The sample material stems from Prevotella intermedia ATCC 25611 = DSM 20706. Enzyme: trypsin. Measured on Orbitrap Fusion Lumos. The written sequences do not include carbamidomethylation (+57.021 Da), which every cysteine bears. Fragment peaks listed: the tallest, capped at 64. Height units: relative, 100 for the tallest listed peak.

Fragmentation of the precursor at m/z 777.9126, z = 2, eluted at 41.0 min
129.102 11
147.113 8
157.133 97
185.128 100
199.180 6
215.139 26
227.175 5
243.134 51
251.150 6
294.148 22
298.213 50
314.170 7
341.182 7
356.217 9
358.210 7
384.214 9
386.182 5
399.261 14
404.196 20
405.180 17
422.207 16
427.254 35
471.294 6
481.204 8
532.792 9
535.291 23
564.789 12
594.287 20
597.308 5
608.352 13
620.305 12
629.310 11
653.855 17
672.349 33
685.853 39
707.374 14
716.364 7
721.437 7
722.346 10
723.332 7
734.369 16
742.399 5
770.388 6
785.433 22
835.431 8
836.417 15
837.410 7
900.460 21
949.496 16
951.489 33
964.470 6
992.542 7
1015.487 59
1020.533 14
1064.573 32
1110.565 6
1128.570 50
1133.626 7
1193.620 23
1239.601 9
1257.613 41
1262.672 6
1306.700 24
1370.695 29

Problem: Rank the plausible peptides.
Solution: AILEIDDLHIQM(ox)K, confident

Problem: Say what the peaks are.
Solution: 129.102 (y1-H2O), 147.113 (y1), 157.133 (a2), 185.128 (b2), 199.180 (int(IL-CO)), 215.139 (int(LE-CO)), 227.175 (int(IL)), 243.134 (int(LE)), 251.150 (int(LH)), 294.148 (y2), 298.213 (b3), 356.217 (int(ILE)), 358.210 (y3-CH4SO), 399.261 (a4), 404.196 (y3-H2O), 405.180 (y3-NH3), 422.207 (y3), 427.254 (b4), 471.294 (y4-CH4SO), 481.204 (int(DDLH)), 532.792 (y9-CH4SO 2+), 535.291 (y4), 564.789 (y9 2+), 597.308 (y10-CH4SO 2+), 608.352 (y5-CH4SO), 620.305 (y10-H2O 2+), 629.310 (y10 2+), 653.855 (y11-CH4SO 2+), 672.349 (y5), 685.853 (y11 2+), 721.437 (y6-CH4SO), 742.399 (y12 2+), 770.388 (b7), 785.433 (y6), 900.460 (y7), 951.489 (y8-CH4SO), 992.542 (a9), 1015.487 (y8), 1020.533 (b9), 1064.573 (y9-CH4SO), 1110.565 (y9-H2O), 1128.570 (y9), 1133.626 (b10), 1193.620 (y10-CH4SO), 1239.601 (y10-H2O), 1257.613 (y10), 1306.700 (y11-CH4SO), 1370.695 (y11)

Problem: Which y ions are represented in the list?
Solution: y1, y2, y3, y4, y5, y6, y7, y8, y9, y10, y11 and y12.

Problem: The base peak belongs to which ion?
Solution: The ion observed at m/z 185.128 is b2. It represents the first 2 residues (AI), charge 1+.